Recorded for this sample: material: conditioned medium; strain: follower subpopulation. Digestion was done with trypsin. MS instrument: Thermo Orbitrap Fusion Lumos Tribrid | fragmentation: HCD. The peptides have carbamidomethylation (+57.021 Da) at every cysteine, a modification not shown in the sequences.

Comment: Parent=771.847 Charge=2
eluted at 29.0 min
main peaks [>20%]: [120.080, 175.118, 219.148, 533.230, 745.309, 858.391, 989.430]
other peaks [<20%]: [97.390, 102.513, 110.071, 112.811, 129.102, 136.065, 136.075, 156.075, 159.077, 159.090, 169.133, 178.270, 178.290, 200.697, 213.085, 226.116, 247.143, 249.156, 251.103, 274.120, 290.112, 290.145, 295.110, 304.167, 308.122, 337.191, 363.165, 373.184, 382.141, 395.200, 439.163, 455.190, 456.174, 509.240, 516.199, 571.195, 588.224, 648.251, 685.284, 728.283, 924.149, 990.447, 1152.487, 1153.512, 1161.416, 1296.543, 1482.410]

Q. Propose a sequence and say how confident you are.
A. FVGSYMIPDNEDR
Match probability: 99%

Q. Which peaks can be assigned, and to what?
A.
745.31,y6
219.15,a2
120.08,immonium F
533.23,y4
175.12,y1
989.43,y8
858.39,y7
136.08,immonium Y
1296.54,y11
247.14,b2
728.28,y6-NH3
290.11,int GSY-H2O
1152.49,y9
290.15,y2
308.12,int GSY
304.17,b3
439.16,int GSYM
648.25,y5
571.20,int PDNED
373.18,b4-H2O
295.11,int YM
516.20,y4-NH3
251.10,int SY
213.09,int PD
382.14,int SYM

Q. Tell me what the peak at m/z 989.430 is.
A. Identity of m/z 989.430: y8 - the last 8 residues (MIPDNEDR), charge 1+.

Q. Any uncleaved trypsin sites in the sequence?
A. Missed sites: 0.

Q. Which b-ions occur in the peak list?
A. b2 and b3.

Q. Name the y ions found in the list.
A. y1, y2, y4, y5, y6, y7, y8, y9 and y11.